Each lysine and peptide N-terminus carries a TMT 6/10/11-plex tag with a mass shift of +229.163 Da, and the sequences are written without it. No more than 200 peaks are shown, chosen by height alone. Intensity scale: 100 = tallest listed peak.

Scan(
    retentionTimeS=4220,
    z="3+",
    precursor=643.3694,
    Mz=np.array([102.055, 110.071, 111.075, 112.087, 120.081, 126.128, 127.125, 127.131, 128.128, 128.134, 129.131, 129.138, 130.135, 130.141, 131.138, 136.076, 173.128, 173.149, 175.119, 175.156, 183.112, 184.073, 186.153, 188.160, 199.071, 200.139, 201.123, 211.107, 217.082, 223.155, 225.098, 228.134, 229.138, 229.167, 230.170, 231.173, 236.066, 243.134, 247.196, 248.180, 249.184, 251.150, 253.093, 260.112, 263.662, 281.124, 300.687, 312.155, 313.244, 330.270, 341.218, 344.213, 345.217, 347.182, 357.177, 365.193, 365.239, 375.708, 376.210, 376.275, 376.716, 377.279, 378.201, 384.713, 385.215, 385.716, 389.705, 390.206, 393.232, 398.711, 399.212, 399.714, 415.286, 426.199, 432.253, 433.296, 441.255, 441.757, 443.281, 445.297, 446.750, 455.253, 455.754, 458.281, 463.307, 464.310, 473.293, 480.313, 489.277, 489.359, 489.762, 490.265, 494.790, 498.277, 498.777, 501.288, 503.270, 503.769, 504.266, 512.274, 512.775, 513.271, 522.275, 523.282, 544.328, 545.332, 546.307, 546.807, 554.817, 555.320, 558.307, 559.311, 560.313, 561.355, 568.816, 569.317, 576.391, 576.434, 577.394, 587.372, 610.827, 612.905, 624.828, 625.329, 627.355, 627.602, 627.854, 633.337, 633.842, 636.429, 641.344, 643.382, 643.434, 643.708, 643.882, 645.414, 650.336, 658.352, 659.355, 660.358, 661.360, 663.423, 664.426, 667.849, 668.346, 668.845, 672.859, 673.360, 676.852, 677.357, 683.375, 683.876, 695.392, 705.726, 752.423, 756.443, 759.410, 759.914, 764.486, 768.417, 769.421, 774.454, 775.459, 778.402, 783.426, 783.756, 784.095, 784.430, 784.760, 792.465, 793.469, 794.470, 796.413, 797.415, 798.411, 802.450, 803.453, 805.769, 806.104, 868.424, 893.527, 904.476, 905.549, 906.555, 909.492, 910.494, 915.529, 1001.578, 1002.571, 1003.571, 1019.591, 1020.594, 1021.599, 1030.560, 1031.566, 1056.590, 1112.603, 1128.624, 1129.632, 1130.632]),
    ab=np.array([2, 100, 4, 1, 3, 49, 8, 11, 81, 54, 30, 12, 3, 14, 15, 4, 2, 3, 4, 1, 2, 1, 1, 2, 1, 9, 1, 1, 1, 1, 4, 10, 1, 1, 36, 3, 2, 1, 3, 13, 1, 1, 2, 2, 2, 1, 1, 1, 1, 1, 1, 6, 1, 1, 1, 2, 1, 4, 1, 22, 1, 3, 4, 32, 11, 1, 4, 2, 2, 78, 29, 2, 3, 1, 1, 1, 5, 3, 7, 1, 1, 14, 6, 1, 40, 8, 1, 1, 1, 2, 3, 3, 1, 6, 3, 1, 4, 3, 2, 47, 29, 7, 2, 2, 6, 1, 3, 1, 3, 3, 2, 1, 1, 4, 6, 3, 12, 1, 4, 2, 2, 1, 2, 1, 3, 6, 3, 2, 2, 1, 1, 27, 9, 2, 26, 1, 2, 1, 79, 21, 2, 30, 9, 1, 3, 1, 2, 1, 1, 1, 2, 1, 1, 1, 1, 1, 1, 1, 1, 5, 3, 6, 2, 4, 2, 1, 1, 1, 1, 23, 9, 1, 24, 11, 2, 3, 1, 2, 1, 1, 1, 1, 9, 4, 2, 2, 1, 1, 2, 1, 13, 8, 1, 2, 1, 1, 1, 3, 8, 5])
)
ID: NVTDHINIESISK
Conf.: very strong, 99%
Molecular formula: C78[13C]8H144N20[15N]2O27
Share of listed intensity explained: 79%
Bonds covered: 12 of 12
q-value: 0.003
Source protein: Uncharacterized protein (PF3D7_0822900, Q8IB63)
Organism: Plasmodium falciparum
Neutral mass: 1927.086 Da
Assigned peaks: [(102.055, "Imm-E"), (110.071, "Imm-H"), (111.075, "Imm-H M+1"), (126.128, "reporter"), (127.125, "reporter"), (127.131, "reporter"), (128.128, "reporter"), (128.134, "reporter"), (129.131, "reporter"), (129.138, "reporter"), (130.135, "reporter"), (130.141, "reporter"), (131.138, "reporter"), (173.128, "VT-CO internal"), (183.112, "VT-H2O internal"), (199.071, "TD-H2O internal"), (200.139, "IN-CO internal"), (201.123, "VT internal"), (217.082, "TD internal"), (223.155, "y2-H2O^2+"), (225.098, "DH-CO internal"), (228.134, "IN internal"), (229.138, "IN internal M+1"), (230.170, "whole tag"), (231.173, "whole tag M+1"), (243.134, "IE internal"), (251.150, "HI internal"), (253.093, "DH internal"), (341.218, "INI internal"), (344.213, "b1"), (345.217, "b1 M+1"), (357.177, "NIE internal"), (365.193, "HIN internal"), (376.275, "y1"), (377.279, "y1 M+1"), (389.705, "b5-H2O^2+"), (390.206, "b5-H2O^2+ M+1"), (398.711, "b5^2+"), (399.212, "b5^2+ M+1"), (399.714, "b5^2+ M+2"), (415.286, "a2"), (443.281, "b2"), (445.297, "y2-H2O"), (455.253, "b6^2+"), (455.754, "b6^2+ M+1"), (463.307, "y2"), (464.310, "y2 M+1"), (503.270, "b7-H2O^2+"), (503.769, "b7-H2O^2+ M+1"), (504.266, "b7-H2O^2+ M+2"), (512.274, "b7^2+"), (512.775, "b7^2+ M+1"), (544.328, "b3"), (545.332, "b3 M+1"), (568.816, "b8^2+"), (569.317, "b8^2+ M+1"), (576.391, "y3"), (577.394, "y3 M+1"), (624.828, "b9-NH3^2+"), (625.329, "b9-NH3^2+ M+1"), (633.337, "b9^2+"), (633.842, "b9^2+ M+1"), (641.344, "b4-H2O"), (645.414, "y4-H2O"), (659.355, "b4"), (660.358, "b4 M+1"), (661.360, "b4 M+2"), (663.423, "y4"), (664.426, "y4 M+1"), (667.849, "b10-H2O^2+"), (668.346, "b10-NH3^2+"), (668.845, "b10-NH3^2+ M+1"), (676.852, "b10^2+"), (677.357, "b10^2+ M+1"), (768.417, "a5"), (769.421, "a5 M+1"), (774.454, "y5-H2O"), (775.459, "y5-H2O M+1"), (778.402, "b5-H2O"), (792.465, "y5"), (793.469, "y5 M+1"), (794.470, "y5 M+2"), (796.413, "b5"), (797.415, "b5 M+1"), (798.411, "b5 M+2"), (905.549, "y6"), (906.555, "y6 M+1"), (909.492, "b6"), (910.494, "b6 M+1"), (1001.578, "y7-H2O"), (1002.571, "y7-NH3"), (1003.571, "y7-NH3 M+1"), (1019.591, "y7"), (1020.594, "y7 M+1"), (1021.599, "y7 M+2")]

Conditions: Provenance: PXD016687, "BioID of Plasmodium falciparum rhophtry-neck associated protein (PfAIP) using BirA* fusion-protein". Organism of origin: Plasmodium falciparum. Recorded for this sample: material: schizont-infected erythrocytes; genotype: PfAIP-2xFKBP-GFP with mCherry-FRB-BirA* ligase; extract: streptavidin enrichment of biotinylated proteins; method: TMT labelling, nanoLC-MS/MS Q Exactive Plus, positive DDA; mixed samples: rapalog-treated and untreated. The peptides result from digestion with trypsin.